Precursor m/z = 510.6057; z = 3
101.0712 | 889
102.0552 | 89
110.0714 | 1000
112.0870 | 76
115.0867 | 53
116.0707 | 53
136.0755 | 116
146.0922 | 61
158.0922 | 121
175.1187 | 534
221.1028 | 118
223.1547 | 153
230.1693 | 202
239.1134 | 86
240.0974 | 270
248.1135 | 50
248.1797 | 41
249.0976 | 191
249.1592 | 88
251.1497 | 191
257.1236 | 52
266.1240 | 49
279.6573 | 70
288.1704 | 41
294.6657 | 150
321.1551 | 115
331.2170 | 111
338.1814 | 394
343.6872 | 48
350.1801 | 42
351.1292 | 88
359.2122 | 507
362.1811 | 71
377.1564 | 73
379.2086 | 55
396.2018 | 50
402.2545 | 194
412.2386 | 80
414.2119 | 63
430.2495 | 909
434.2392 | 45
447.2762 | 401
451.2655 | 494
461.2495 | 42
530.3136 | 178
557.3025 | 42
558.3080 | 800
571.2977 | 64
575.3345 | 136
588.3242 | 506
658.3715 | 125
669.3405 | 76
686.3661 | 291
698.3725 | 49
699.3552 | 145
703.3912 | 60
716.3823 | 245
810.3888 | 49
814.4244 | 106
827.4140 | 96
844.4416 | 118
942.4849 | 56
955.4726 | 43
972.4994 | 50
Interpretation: [+229.1629]-EAQQQQHLYR
Estimated probability: 99%
Mods: a TMT 6/10/11-plex tag on the N-terminus
Monoisotopic mass: 1528.7949 Da
Mass error: +0.2 ppm
Backbone bonds with an ion: 9 of 9
Source protein: CREB-binding protein (CREBBP, Q92793)
Position in protein: 1965-1974
Protein's organism: Homo sapiens
Order not shown by the fragments: none
Ion assignments:
mz,ion
110.0714,H immonium
430.2495,b2
101.0712,Q immonium
558.3080,b3
175.1187,y1
359.2122,b1
588.3242,y4
451.2655,y3
338.1814,y2
686.3661,b4
716.3823,y5
230.1693,tag ion
402.2545,a2
251.1497,internal HL
530.3136,a3
223.1547,internal HL-CO
294.6657,y4++
699.3552,y5-NH3
658.3715,a4
158.0922,y1-NH3
844.4416,y6
136.0755,Y immonium
321.1551,y2-NH3
331.2170,a1
814.4244,b5
827.4140,y6-NH3
102.0552,E immonium
412.2386,b2-H2O
112.0870,R-NH3 immonium
669.3405,b4-NH3
571.2977,y4-NH3
414.2119,y6-NH3++
942.4849,b6
379.2086,internal QHL
257.1236,internal QQ
972.4994,y7
266.1240,internal QH
434.2392,y3-NH3
955.4726,y7-NH3
350.1801,y5-NH3++

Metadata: The sample analysed here came from Homo sapiens. The study asks what the histone methyltransferase KMT9 does in lung cancer cells. A549 lung adenocarcinoma cells were transfected with control siRNA or siRNA against KMT9alpha (4 replicates each), and proteomes were compared by TMT multiplexing alongside RNA-Seq and functional assays. Recorded for this sample: strain: A549; material: cells; time: 3 days after transfection; medium: DMEM with 10% fetal calf serum; mixed conditions: siControl and siKMT9alpha knock-down, 4 replicates each. Digestion of the proteins employed trypsin. These are HCD spectra acquired on Q Exactive.